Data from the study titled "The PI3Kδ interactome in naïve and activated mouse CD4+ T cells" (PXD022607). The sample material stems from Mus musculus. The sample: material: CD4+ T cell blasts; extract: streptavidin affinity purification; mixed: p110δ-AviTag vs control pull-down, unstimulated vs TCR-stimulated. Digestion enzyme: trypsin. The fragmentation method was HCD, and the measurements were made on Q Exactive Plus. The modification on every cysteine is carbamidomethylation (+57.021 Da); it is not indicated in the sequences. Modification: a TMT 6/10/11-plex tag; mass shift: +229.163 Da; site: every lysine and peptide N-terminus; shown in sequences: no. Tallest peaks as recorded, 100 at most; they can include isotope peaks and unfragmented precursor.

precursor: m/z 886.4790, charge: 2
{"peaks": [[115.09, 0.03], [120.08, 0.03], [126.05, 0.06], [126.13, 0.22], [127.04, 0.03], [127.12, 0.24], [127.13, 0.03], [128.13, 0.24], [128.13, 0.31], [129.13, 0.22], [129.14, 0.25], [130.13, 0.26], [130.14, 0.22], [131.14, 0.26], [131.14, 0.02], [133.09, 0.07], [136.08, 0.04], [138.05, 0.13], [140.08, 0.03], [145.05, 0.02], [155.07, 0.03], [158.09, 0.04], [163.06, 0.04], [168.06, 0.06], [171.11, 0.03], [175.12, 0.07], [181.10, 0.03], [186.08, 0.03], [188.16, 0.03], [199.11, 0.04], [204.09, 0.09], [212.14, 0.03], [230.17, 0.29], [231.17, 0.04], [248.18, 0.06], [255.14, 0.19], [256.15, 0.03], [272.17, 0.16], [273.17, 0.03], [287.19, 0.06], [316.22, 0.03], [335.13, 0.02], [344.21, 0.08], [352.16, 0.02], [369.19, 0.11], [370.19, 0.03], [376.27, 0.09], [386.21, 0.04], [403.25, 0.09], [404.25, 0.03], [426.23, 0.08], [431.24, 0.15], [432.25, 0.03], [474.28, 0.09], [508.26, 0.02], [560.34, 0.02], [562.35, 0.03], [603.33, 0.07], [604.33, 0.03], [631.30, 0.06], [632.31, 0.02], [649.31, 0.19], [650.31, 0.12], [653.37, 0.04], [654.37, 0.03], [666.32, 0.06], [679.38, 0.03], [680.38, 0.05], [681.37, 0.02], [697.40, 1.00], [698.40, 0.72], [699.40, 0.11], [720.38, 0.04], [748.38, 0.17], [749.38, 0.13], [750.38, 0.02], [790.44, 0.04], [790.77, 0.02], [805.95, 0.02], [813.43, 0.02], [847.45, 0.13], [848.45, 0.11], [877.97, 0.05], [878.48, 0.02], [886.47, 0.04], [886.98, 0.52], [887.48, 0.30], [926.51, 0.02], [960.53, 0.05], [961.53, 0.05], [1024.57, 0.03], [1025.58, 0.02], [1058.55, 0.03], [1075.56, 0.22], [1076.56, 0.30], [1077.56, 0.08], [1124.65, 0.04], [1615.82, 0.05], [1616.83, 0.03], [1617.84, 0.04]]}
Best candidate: GGSW[Dioxidation]VVIDPTINPR
Confidence: good
Calculated mass: 1770.9467 Da
Intensity explained: 71%
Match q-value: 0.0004
Protein: Acetyl-CoA carboxylase 1 (Acaca, Q5SWU9)
Residues: 2089-2102
Identified fragments: 126.13 is reporter ion, 127.12 is reporter ion, 127.13 is reporter ion, 128.13 is reporter ion, 128.13 is reporter ion, 129.13 is reporter ion, 129.14 is reporter ion, 130.13 is reporter ion, 130.14 is reporter ion, 131.14 is reporter ion, 131.14 is reporter ion, 158.09 is y1-NH3, 171.11 is int PT-CO, 175.12 is y1, 181.10 is int PT-H2O, 199.11 is int PT, 230.17 is intact tag, 231.17 is intact tag isotope, 255.14 is y2-NH3, 256.15 is y2-NH3 isotope, 272.17 is y2, 273.17 is y2 isotope, 287.19 is b1, 316.22 is a2, 344.21 is b2, 369.19 is y3-NH3, 370.19 is y3-NH3 isotope, 386.21 is y3, 403.25 is a3, 404.25 is a3 isotope, 426.23 is int PTIN, 431.24 is b3, 432.25 is b3 isotope, 631.30 is b4-H2O, 632.31 is b4-H2O isotope, 649.31 is b4, 650.31 is b4 isotope, 679.38 is y6-H2O, 680.38 is y6-NH3, 697.40 is y6, 698.40 is y6 isotope, 699.40 is y6 2nd isotope, 720.38 is a5, 748.38 is b5, 749.38 is b5 isotope, 750.38 is b5 2nd isotope, 847.45 is b6, 848.45 is b6 isotope, 886.47 is prec++, 960.53 is b7, 961.53 is b7 isotope, 1024.57 is y9, 1025.58 is y9 isotope, 1075.56 is b8